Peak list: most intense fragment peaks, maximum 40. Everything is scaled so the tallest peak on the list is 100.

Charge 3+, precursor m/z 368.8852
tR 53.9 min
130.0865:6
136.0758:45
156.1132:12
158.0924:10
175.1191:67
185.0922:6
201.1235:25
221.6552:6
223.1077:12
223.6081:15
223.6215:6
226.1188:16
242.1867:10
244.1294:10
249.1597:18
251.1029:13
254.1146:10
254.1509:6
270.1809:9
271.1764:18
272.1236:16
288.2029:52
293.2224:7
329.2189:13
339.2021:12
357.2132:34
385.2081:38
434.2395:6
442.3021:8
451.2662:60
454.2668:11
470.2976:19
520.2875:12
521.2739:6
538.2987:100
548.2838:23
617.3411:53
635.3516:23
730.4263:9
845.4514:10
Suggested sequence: LKDLPSYIR
Estimated confidence: firm
Modifications: none | Elemental formula: C51H85N13O14 | Precursor error: -0.1 ppm | Share of listed intensity explained: 74% | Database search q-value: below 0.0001 | Species: Cajanus cajan | Order not shown by the fragments: L1-K2
Marked peaks: 136.0758 immonium Y, 158.0924 y1-17, 175.1191 y1, 185.0922 PS internal, 223.1077 SY-28 internal, 242.1867 b2, 244.1294 KD internal, 251.1029 SY internal, 271.1764 y2-17, 288.2029 y2, 329.2189 a3, 339.2021 b3-18, 357.2132 b3, 434.2395 y3-17, 442.3021 a4, 451.2662 y3, 454.2668 KDLP internal, 470.2976 b4, 520.2875 y4-18, 521.2739 y4-17, 538.2987 y4, 617.3411 y5-18, 635.3516 y5, 730.4263 y6-18, 845.4514 y7-18

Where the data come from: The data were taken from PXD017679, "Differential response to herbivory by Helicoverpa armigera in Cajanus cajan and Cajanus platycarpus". Sample organism: Cajanus cajan. The sample: material: leaf. The protease here was trypsin. Instrument for these spectra: Q Exactive HF.